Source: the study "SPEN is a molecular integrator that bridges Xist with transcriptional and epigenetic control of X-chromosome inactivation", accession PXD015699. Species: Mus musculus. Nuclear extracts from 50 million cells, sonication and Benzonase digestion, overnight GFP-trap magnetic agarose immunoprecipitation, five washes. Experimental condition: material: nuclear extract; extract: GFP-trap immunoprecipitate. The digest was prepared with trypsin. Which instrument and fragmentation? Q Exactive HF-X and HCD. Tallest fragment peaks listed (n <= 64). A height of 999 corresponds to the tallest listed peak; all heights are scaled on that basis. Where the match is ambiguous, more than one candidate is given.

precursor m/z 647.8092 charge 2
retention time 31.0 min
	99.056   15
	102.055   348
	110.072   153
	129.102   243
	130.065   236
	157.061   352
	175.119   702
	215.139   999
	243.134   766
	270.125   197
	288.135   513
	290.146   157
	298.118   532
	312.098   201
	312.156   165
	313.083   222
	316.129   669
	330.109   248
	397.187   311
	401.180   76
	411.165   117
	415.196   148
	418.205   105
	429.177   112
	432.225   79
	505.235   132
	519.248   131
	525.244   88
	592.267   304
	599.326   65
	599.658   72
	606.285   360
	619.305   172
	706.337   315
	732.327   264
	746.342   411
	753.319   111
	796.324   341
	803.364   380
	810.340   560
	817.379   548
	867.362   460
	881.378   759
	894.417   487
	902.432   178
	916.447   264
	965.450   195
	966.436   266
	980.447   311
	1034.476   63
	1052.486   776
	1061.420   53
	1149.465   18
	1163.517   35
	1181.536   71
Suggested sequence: LESASTSSLEDR - 99%
Molecular formula: C51H87N15O24
Calculated monoisotopic mass: 1293.6048 Da
Error: -0.8 ppm
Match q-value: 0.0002
Source protein: Pre-mRNA-splicing factor CWC25 homolog (Cwc25, Q9DBF7)
Protein positions: 383-394
Organism: Mus musculus
Order not fixed by the main ion series: S5-T6, S8-E10
Explained peaks:
| m/z | ion |
|---|---|
| 102.055 | Imm-E |
| 175.119 | y1 |
| 215.139 | a2 |
| 243.134 | b2 |
| 290.146 | y2 |
| 312.156 | b3-H2O |
| 401.180 | y3-H2O |
| 619.305 | y5 |
| 706.337 | y6 |
| 894.417 | y8 |
| 965.450 | y9 |
| 1034.476 | y10-H2O |
| 1052.486 | y10 |
| 1163.517 | y11-H2O |
| 1181.536 | y11 |